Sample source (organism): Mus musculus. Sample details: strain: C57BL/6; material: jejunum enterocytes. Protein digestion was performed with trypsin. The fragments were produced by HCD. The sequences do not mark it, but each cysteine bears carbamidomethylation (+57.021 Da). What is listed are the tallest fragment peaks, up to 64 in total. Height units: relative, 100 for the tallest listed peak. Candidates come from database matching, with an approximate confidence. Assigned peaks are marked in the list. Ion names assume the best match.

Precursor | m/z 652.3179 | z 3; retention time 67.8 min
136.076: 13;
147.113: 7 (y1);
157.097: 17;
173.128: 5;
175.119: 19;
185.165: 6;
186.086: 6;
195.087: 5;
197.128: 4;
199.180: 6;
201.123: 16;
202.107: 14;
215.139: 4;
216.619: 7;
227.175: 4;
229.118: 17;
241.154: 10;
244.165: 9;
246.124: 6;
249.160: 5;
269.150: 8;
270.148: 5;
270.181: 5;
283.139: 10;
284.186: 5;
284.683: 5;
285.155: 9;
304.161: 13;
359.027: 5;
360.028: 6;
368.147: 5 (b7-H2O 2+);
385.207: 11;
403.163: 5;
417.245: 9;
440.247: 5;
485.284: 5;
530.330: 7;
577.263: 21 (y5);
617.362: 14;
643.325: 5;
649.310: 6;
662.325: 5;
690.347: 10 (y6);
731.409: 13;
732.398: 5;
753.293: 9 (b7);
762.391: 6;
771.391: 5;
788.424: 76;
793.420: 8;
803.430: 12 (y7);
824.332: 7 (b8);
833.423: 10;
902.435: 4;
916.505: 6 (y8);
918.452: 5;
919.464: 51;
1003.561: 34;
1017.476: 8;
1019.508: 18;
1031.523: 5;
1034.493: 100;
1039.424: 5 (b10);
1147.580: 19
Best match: (+42.01)-HCASPSAASQLILPDSMK (0.35); another sequence or form (0.65)